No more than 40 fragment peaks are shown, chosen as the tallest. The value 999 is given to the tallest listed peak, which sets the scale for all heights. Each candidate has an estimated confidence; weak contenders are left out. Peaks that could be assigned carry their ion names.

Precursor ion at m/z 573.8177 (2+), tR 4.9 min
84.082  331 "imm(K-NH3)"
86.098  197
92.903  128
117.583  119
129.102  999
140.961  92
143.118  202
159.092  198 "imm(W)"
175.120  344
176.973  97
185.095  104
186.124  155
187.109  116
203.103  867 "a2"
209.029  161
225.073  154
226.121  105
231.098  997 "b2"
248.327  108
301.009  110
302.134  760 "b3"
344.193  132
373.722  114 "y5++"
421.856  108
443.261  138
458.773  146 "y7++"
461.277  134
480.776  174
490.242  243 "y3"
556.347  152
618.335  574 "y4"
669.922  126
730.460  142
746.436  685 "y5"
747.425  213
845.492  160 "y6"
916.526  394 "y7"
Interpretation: TEAVKKREW (99%)
Monoisotopic mass: 1145.6193 Da; Cleavages seen: 5 of 8; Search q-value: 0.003; Protein: Small ribosomal subunit protein uS17 (rpsQ, A0A0K2G9L5); Location: 2-10; Observed mass: 1145.621 Da; Order taken from the database: T1-E2, R7-W9

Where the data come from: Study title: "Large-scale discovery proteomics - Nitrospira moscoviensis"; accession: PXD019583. Organism of origin: Nitrospira moscoviensis. Conditions of this sample: strain: M-1; genome: NZ_CP011801.1; material: cells; medium: NOB mineral salts medium with nitrite; setting: membrane bioreactor, steady state; extract: membrane protein fraction (DDM solubilised). The digesting enzyme was chymotrypsin. The spectra were recorded on Q Exactive.